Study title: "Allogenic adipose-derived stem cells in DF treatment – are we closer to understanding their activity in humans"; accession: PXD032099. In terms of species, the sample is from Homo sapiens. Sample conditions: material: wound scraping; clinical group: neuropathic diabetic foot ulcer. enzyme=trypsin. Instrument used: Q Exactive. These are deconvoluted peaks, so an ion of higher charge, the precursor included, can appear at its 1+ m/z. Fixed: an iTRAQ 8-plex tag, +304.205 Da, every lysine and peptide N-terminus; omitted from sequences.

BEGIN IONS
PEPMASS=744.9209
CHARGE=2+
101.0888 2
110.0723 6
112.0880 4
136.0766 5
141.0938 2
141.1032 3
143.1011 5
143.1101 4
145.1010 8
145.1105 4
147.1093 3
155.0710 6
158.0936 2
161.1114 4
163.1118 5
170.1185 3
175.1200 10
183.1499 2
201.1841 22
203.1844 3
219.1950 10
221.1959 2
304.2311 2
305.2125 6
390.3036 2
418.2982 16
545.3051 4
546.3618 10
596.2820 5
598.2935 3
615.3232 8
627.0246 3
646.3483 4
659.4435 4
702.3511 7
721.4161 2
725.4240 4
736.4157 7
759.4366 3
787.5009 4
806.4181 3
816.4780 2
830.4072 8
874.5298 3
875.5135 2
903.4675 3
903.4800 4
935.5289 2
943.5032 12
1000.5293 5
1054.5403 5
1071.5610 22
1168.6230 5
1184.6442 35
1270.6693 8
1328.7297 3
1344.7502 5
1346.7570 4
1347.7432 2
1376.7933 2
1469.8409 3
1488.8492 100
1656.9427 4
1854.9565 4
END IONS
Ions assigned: 175.1200 -> y1 +R; 615.3232 -> y6; 702.3511 -> y7 +S; 830.4072 -> y8 +Q; 943.5032 -> y9 +I; 1071.5610 -> y10 +Q; 418.2982 -> b1 +L; 546.3618 -> b2 +Q; 659.4435 -> b3 +I; 787.5009 -> b4 +Q; 874.5298 -> b5 +S; 158.0936 -> y1-NH3; 598.2935 -> y6-NH3; 1054.5403 -> y10-NH3; 390.3036 -> a1; 736.4157 -> precursor-NH3++; 1488.8492 -> precursor; 112.0880 -> imm. R-NH3; 305.2125 -> intact tag
Proposed sequence: LQIQSPAGQSR 0.99
Modified residues: only the fixed ones; Calculated monoisotopic mass: 1487.8363 Da; Error: -6.1 ppm; Backbone bonds with an ion: 6 of 10; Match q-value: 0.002; Precursor neutral mass: 1487.827 Da; Order not fixed by the main ion series: P6-S10